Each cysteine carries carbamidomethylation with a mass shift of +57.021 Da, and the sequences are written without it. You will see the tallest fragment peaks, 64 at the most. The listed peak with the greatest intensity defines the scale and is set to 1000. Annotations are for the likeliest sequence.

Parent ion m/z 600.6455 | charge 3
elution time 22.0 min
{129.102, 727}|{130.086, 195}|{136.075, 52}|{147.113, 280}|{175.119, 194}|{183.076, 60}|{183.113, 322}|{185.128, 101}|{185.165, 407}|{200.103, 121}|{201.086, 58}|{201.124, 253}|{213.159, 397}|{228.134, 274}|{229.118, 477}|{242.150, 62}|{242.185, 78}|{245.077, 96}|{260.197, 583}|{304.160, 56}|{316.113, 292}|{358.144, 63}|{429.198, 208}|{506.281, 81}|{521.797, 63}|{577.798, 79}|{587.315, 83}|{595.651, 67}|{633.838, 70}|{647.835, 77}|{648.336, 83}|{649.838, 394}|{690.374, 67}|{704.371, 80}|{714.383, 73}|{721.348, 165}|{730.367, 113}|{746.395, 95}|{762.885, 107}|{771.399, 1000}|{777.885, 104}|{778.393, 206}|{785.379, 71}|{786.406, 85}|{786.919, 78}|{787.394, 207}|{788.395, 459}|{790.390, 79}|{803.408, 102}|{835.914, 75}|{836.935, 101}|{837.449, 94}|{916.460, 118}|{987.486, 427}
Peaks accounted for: 201.124 (a2), 228.134 (y2-H2O), 229.118 (b2), 429.198 (b4), 647.835 (b11++), 648.336 (b11++ isotope), 704.371 (b12++), 777.885 (b13++), 786.406 (y13++)
Best candidate: IDEALKTKEHEIM(+15.99)QV
Probability: 0.90
Calculated monoisotopic mass: 1798.9135 Da
Precursor mass error: +0.6 ppm
Intensity explained: 16%
Source protein: Ribosome-recycling factor (frr, B8GWS0)
Residues: 174-188
Measured neutral mass: 1798.915 Da
Residues whose order the peaks leave open: I1-D2, E3-A4, L5-E11, Q14-V15

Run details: Taxonomy: Caulobacter vibrioides. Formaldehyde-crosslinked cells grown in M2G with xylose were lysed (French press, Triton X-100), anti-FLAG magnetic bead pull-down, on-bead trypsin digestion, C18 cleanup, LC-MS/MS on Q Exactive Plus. The protease used was trypsin. For these measurements the instrument was Q Exactive Plus and fragmentation was done by HCD.